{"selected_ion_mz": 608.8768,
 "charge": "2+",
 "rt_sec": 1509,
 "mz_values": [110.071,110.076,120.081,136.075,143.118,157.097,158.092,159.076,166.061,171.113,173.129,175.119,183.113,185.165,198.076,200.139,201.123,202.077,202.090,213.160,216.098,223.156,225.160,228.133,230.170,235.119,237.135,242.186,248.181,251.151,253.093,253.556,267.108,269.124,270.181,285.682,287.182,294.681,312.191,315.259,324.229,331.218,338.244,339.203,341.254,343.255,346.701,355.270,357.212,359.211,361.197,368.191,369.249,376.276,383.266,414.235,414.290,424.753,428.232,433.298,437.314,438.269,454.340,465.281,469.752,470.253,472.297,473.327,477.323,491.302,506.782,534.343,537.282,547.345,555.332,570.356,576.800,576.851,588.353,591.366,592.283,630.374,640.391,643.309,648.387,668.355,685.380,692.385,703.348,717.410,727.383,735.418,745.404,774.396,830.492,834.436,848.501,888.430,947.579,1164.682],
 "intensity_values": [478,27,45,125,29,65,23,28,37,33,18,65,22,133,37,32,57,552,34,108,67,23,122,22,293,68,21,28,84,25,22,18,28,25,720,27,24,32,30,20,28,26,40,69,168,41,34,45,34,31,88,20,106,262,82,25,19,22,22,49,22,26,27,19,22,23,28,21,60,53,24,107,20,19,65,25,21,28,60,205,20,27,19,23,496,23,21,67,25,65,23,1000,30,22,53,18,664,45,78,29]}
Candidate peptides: {"VGLVLSGGGTK(+229.16)": "99%"}
Modified residues: a TMT 6/10/11-plex tag on K11
Calculated monoisotopic mass: 1215.7390 Da
Mass error: +0.1 ppm
Intensity explained: 60%
Backbone bonds with an ion: 9 of 10
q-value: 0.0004
Interpreted peaks: 376.28 y1, 477.32 y2, 534.34 y3, 591.37 y4, 648.39 y5, 735.42 y6, 848.50 y7, 424.75 y7++, 947.58 y8, 157.10 b2, 270.18 b3, 369.25 b4, 630.37 y5-H2O, 717.41 y6-H2O, 359.21 y6-H2O++, 830.49 y7-H2O, 465.28 y8-H2O++, 242.19 a3, 341.25 a4, 143.12 int GL-CO, 159.08 int GT, 171.11 int GL, 173.13 int LS-CO, 183.11 int LS-H2O, 185.17 int LV-CO, 201.12 int LS, 213.16 int LV, 216.10 int GGT, 357.21 int VLSG, 383.27 int GLVL, 230.17 intact tag

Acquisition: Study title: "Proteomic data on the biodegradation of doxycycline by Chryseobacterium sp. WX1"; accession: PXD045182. Sample: Chryseobacterium sp. P567. The sample: strain: WX1; material: cells; time: 24 h; medium: doxycycline degradation medium. Digestion: trypsin. The fragmentation method was HCD, and the measurements were made on Orbitrap Exploris 480.